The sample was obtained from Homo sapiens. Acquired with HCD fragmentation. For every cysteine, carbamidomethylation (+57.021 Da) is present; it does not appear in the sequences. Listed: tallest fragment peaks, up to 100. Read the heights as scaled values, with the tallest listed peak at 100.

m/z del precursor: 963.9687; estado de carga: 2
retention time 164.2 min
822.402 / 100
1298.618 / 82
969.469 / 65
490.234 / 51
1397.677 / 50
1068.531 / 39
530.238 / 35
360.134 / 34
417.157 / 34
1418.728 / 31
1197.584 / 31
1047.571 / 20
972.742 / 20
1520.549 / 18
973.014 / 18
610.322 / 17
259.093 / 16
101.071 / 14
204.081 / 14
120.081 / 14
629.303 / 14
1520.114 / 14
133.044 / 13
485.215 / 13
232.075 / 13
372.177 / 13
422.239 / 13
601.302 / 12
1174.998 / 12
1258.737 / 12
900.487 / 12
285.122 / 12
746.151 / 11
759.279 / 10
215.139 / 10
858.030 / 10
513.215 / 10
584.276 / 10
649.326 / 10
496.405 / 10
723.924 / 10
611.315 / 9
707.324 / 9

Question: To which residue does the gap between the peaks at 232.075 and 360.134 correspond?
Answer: It works out to 128.059, which fits glutamine (Q) (residue mass 128.059).

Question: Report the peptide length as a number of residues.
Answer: Its length is 17 residues.

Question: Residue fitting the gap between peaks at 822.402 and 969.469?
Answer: Taking the difference yields 147.067, in agreement with phenylalanine (F), residue mass 147.068.

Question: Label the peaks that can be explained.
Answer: 422.239: y3 +FQK, 610.322: y5 +ST, 822.402: y7 +PD, 969.469: y8 +F, 1068.531: y9 +V, 1197.584: y10 +E, 1298.618: y11 +T, 1397.677: y12 +V, 232.075: b2 +CA, 360.134: b3 +Q, 417.157: b4 +G, 530.238: b5 +L, 629.303: b6 +V, 707.324: y6-H2O, 513.215: b5-NH3, 133.044: a1, 204.081: a2, 101.071: immonium Q, 120.081: immonium F

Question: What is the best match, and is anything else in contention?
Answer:
1) CAQGLVTEVFPDSTFQK, near certain

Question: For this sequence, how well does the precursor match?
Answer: The computed m/z is 963.9669; the error is therefore +1.8 ppm.

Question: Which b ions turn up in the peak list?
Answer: b2, b3, b4, b5 and b6.

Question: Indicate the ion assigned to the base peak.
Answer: m/z 822.402 corresponds to y7, i.e. the last 7 residues (PDSTFQK), charge 1+.